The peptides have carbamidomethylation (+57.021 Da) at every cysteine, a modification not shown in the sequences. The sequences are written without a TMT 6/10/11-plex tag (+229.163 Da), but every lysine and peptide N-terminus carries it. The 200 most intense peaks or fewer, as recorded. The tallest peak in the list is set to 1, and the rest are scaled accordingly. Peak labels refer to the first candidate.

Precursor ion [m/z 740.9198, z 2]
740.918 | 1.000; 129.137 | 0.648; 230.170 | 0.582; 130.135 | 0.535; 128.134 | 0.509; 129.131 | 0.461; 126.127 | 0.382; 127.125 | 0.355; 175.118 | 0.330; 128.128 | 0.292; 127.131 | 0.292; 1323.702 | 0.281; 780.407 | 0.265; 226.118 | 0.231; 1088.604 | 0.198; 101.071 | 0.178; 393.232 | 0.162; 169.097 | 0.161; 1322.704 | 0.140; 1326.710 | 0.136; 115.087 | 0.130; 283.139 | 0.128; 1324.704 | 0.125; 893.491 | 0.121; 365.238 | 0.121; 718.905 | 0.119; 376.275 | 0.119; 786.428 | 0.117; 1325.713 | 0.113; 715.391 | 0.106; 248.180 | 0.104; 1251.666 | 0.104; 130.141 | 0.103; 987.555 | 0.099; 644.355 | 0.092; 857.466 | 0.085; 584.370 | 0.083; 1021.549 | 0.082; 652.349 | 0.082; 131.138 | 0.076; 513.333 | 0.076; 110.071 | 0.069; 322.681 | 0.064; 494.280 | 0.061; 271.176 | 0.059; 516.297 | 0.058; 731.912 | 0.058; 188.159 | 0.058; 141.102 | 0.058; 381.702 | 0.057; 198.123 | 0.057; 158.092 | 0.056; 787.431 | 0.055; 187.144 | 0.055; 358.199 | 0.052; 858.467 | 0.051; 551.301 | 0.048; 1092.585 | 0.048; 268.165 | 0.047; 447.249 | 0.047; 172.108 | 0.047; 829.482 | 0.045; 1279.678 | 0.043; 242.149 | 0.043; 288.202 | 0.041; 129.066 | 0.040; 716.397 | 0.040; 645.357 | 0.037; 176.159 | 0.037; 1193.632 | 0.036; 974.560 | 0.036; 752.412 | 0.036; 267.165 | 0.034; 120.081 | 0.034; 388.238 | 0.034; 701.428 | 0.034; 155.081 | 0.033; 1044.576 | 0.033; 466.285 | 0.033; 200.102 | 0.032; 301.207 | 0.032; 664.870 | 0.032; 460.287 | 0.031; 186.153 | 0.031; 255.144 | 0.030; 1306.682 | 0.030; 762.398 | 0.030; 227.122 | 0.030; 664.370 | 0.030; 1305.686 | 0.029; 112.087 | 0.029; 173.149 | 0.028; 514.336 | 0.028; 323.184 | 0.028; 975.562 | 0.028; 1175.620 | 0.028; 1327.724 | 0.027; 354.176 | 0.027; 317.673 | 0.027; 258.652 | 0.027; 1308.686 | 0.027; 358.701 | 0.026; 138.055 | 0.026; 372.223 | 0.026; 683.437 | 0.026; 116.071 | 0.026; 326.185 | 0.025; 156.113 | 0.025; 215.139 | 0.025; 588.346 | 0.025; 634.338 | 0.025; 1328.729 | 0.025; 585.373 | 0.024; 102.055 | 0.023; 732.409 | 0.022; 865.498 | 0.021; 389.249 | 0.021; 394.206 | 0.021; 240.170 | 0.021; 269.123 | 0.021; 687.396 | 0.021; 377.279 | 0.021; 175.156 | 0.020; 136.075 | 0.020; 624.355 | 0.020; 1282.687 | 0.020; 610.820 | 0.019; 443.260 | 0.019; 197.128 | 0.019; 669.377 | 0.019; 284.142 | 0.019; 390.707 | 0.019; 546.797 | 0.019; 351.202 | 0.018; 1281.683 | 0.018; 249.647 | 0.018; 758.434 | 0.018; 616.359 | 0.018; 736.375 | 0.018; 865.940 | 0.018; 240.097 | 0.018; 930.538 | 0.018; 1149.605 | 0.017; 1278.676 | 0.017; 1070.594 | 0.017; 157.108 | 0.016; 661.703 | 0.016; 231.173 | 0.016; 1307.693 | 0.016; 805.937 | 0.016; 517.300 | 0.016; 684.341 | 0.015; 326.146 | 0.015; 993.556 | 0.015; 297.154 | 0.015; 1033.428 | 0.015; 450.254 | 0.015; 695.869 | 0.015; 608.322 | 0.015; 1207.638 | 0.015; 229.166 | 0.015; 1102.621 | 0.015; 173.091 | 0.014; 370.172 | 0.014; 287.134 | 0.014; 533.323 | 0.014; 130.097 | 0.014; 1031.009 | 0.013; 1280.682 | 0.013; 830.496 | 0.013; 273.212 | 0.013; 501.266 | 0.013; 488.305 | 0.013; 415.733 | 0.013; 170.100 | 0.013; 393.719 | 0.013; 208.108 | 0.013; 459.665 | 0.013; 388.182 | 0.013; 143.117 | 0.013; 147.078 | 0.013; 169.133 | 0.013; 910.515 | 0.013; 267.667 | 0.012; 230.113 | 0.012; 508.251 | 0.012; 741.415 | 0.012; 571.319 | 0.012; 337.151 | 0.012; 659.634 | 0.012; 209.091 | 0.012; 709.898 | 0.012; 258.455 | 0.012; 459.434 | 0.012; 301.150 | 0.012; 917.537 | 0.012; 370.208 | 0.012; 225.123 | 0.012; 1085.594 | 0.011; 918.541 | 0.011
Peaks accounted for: y1 +R = 175.118, y2 +I = 288.202, y3 +T = 389.249, y4 +A = 460.287, y5 +Q = 588.346, y6 +L = 701.428, y7 +Q = 829.482, y8 +T = 930.538, y9 +G = 987.555, y10 +T = 1088.604, b1 +Y = 393.232, b2 +T = 494.280, b3 +G = 551.301, b4 +T = 652.349, b5 +Q = 780.407, b6 +L = 893.491, b7 +Q = 1021.549, b8 +A = 1092.585, b9 +T = 1193.632, y1-H2O = 157.108, y1-NH3 = 158.092, y2-NH3 = 271.176, y3-NH3 = 372.223, y4-NH3 = 443.260, y5-NH3 = 571.319, y10-H2O = 1070.594, b4-H2O = 634.338, b5-H2O = 762.398, b9-H2O = 1175.620, a1 = 365.238, a2 = 466.285, a4 = 624.355, a5 = 752.412, a6 = 865.498, a7 = 993.556, precursor-H2O++ = 731.912, precursor++ = 740.918, GTQ-H2O internal = 269.123, QAT-H2O internal = 283.139, GTQ internal = 287.134, QAT internal = 301.150, QLQ internal = 370.208, TGTQ internal = 388.182, imm. Q = 101.071, imm. R-NH3 = 112.087, imm. Y = 136.075, intact tag = 230.170, reporter = 126.127, reporter = 127.125, reporter = 127.131, reporter = 128.128, reporter = 128.134, reporter = 129.131, reporter = 129.137, reporter = 130.135, reporter = 130.141, reporter = 131.138, intact tag M+1 = 231.173, QAT-H2O internal M+1 = 284.142, precursor-H2O++ M+1 = 732.409, precursor++ M+1 = 741.415
Peptide: YTGTQLQATIR (0.99)
PTMs: only the fixed ones
Theoretical neutral mass: 1479.8248 Da
Share of listed intensity explained: 60%
Bond coverage: 10 of 10
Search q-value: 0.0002

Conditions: Species of origin: Mus musculus. Digestion enzyme: trypsin. MS/MS on Q Exactive, fragmentation by HCD.